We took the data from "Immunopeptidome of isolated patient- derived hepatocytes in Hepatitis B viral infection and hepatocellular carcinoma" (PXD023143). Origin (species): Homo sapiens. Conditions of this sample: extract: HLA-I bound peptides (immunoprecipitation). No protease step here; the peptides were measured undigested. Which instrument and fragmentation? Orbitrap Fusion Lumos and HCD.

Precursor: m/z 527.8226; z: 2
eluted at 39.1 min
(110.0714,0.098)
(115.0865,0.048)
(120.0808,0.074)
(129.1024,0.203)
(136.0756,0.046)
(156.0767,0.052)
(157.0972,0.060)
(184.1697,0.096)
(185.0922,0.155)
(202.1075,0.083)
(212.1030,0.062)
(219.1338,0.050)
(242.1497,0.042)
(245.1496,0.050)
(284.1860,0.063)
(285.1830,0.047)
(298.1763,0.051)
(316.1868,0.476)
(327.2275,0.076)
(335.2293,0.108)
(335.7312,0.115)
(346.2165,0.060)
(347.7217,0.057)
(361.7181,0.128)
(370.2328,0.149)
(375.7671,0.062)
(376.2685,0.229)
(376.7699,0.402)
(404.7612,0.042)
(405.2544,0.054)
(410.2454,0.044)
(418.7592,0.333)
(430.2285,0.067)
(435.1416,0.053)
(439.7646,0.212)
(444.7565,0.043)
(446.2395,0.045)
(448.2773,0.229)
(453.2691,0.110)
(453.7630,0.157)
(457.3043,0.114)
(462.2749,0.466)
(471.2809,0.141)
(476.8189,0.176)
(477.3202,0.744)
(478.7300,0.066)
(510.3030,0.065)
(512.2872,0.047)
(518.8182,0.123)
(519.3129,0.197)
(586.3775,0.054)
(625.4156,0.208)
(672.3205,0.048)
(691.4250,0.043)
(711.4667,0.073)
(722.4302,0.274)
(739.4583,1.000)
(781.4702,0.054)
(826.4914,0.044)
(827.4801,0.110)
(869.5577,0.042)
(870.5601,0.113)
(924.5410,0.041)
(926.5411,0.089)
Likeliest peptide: KVRIQNPSL - 0.99
Modified residues: none | Theoretical neutral mass: 1053.6295 Da | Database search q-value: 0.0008 | Order taken from the database: R3-Q5
Explained peaks: b6 739.4583, y3 316.1868, b8^2 462.2749, b7^2 418.7592, b6-NH3 722.4302, b5 625.4156, precursor-NH3^2 519.3129, b8-NH3^2 453.7630, int. PS 185.0922, b6^2 370.2328, b6-NH3^2 361.7181, precursor-H2O^2 518.8182, b8-H2O^2 453.2691, y7 827.4801, y8 926.5411, a6 711.4667, y4 430.2285, int. NP 212.1030, int. PS-CO 157.0972, y3-H2O 298.1763, y2 219.1338, b7-NH3^2 410.2454, int. IQ 242.1497